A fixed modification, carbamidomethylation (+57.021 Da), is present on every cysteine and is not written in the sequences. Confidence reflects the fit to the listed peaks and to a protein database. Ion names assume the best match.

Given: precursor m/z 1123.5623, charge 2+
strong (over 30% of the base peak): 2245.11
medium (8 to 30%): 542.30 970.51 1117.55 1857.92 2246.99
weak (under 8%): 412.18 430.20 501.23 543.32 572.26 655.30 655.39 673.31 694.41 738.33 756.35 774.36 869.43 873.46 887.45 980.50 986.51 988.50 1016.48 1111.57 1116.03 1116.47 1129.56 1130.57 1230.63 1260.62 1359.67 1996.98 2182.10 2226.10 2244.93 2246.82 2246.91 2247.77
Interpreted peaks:
- y_5, 542.30
- y_6 +L, 655.39
- y_8 +MS, 873.46
- y_9 +P, 970.51
- y_10 +M[+15.9949], 1117.55
- y_11 +I, 1230.63
- y_12 +E, 1359.67
- b_5, 430.20
- b_6 +A, 501.23
- b_7 +A, 572.26
- b_8 +T, 673.31
- b_9 +T, 774.36
- b_10 +I, 887.45
- b_11 +E, 1016.48
- b_12 +I, 1129.56
- b_5-H2O, 412.18
- b_8-H2O, 655.30
- b_9-H2O, 756.35
- b_10-H2O, 869.43
- b_12-H2O, 1111.57
- b_12 iso1, 1130.57
Peptide matches:
1) GTEAAAATTIEIM[+15.9949]PMSLPGNVR | 80%
2) GTEAAAATTIEIMPM[+15.9949]SLPGNVR | 20%
Localization is not certain.
Precursor neutral mass: 2245.110 Da

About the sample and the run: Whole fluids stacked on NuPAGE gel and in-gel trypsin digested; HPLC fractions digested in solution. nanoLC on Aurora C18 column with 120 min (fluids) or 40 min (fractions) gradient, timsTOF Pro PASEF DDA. Digestion enzyme: trypsin. The spectra were recorded on timsTOF Pro.